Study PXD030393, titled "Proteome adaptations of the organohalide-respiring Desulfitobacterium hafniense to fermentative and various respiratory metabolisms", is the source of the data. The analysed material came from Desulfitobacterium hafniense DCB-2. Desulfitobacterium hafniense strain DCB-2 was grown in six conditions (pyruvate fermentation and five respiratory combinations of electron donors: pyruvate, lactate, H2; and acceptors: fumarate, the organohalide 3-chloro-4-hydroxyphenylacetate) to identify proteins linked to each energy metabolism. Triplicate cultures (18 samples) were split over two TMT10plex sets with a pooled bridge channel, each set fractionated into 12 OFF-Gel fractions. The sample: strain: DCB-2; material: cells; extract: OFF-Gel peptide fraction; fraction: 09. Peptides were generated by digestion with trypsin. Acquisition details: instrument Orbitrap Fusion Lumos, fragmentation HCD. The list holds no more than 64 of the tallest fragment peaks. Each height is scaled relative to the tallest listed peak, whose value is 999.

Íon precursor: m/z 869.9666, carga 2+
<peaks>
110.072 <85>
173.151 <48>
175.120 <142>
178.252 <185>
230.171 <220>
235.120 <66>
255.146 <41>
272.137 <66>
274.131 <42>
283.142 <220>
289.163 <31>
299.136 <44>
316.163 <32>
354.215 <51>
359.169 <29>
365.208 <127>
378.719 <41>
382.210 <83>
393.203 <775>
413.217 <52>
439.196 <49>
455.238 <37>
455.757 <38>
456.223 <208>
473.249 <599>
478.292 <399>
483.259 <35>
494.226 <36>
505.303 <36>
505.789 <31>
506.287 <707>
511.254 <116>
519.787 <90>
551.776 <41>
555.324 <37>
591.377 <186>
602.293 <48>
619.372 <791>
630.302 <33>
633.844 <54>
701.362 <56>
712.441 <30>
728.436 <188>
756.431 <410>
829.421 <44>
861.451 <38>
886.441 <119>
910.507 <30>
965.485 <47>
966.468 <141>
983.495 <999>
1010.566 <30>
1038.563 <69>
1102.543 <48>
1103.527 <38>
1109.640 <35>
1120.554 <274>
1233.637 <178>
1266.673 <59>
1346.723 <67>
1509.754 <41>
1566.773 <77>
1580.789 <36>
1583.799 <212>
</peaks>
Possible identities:
  (+229.16)-M(+31.99)IIHPGQVEPSNR (fairly confident, 90%)
Modified residues: a TMT 6/10/11-plex tag on the N-terminus and dioxidation on M1
Calculated monoisotopic mass: 1737.9035 Da
Matched intensity: 87%
Bond coverage: 11 of 12
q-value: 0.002
Protein match: Citryl-CoA lyase (Dhaf_3086, B8G048)
Position in protein: 220-232
Order not shown by the fragments: P10-S11
Annotated peaks:
110.072 → imm. H
175.120 → y(1)
230.171 → cleaved tag
235.120 → int. HP
272.137 → y(2)-NH3
283.142 → int. PGQ
289.163 → y(2)
299.136 → int. PSN
359.169 → y(3)-NH3
365.208 → a(1)
382.210 → int. PGQV
393.203 → b(1)
455.238 → y(4)-H2O
455.757 → b(6)²⁺
456.223 → y(4)-NH3
473.249 → y(4)
478.292 → a(2)
506.287 → b(2)
511.254 → int. PGQVE
519.787 → b(7)²⁺
551.776 → y(10)-H2O²⁺
591.377 → a(3)
602.293 → y(5)
619.372 → b(3)
633.844 → b(9)²⁺
701.362 → y(6)
728.436 → a(4)
756.431 → b(4)
829.421 → y(7)
861.451 → precursor-NH3²⁺
886.441 → y(8)
910.507 → b(6)
965.485 → y(9)-H2O
966.468 → y(9)-NH3
983.495 → y(9)
1010.566 → a(7)
1038.563 → b(7)
1102.543 → y(10)-H2O
1103.527 → y(10)-NH3
1120.554 → y(10)
1233.637 → y(11)
1266.673 → b(9)
1346.723 → y(12)